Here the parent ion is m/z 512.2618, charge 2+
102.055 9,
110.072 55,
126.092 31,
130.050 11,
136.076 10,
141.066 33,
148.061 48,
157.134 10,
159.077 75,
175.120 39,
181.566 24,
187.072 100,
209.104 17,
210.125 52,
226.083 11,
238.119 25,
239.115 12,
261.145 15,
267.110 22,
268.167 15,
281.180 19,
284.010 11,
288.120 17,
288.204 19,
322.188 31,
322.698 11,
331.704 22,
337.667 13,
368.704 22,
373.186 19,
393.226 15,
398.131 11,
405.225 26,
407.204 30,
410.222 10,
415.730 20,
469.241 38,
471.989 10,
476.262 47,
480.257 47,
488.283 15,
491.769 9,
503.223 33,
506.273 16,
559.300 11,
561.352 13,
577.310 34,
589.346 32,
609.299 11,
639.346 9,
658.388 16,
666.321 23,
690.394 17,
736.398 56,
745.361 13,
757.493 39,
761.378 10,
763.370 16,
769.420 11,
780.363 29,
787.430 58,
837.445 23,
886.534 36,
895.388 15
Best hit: GETPK[+42.0106]HAIE
Reliability: confident
PTMs: acetylation on K5 | Formula: C44H70N12O16 | Calculated mass: 1022.5033 Da | Matched intensity: 46% | Cleavages seen: 6 of 8 | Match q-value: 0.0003 | Observed mass: 1022.509 Da
Peak identities:
Imm-E	102.06
Imm-H	110.07
Imm-K(ac)-NH3	126.09
y1-H2O	130.05
y1	148.06
a2	159.08
b2	187.07
y2	261.15
b3	288.12
internal-HAI	322.19
b6-H2O(2+)	337.67
y6(2+)	368.70
b7-H2O(2+)	373.19
internal-PK[+42.0106]H	405.23
y7-H2O(2+)	410.22
y4	469.24
internal-PK[+42.0106]HA	476.26
internal-TPK[+42.0106]H	506.27
internal-PK[+42.0106]HAI	589.35
y5	639.35
y6	736.40
b7-H2O	745.36
b7	763.37
y7	837.45

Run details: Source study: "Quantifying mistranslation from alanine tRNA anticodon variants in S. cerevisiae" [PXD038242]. The origin of the sample is Saccharomyces cerevisiae. Conditions of this sample: material: cells; medium: medium lacking leucine and uracil. The protease used was trypsin. Instrument = Orbitrap Eclipse; fragmentation = HCD.